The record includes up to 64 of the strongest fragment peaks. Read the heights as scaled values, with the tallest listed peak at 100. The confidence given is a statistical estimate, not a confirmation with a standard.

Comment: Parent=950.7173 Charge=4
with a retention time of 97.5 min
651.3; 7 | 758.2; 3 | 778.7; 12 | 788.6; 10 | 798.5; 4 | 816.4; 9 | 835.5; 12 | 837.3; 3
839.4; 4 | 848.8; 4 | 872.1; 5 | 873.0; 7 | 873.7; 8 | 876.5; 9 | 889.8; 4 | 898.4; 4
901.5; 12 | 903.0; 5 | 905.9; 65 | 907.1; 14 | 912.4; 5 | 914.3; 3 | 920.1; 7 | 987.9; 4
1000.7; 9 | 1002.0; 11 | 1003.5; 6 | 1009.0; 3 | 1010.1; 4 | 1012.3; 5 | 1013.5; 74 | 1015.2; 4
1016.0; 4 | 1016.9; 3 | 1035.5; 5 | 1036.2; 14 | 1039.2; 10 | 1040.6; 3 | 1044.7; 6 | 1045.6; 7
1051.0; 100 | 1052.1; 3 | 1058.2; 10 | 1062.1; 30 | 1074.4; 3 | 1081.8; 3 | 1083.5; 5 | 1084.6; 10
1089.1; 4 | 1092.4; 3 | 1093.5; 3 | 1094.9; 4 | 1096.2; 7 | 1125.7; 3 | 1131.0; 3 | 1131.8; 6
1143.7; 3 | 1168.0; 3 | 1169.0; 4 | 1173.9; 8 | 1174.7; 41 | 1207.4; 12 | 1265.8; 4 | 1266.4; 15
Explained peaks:
651.3,y6
1083.5,y11
1051.0,y20²⁺
1013.5,b9
778.7,b21³⁺
816.4,b22³⁺ +L
Proposed sequence: DIAKETARQLGMGTNIYNAERLGLTGGGNM[Oxidation]PGSEVY (confidence 85%)
Mods: oxidation on M30; Chemical formula: C160H259N47O56S2; Precursor mass error: +2.5 ppm; Bonds covered: 6 of 35; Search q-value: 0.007; Protein match: Plasma membrane ATPase 1 (pma1, P09627); Precursor neutral mass: 3798.840 Da; Residues whose order the peaks leave open: D1-Q9, L10-I16, Y17-R21, G23-T25, G26-M30, P31-Y36

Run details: This sample is of Schizosaccharomyces pombe OY26 origin. Recorded for this sample: strain: oy26; material: whole cell lysate; extract: in-gel digest with AspN. The digesting enzyme was Asp-N. Spectra were recorded on LTQ Orbitrap Elite using CID fragmentation. Low-resolution MS/MS; allow 0.5 m/z on fragment masses.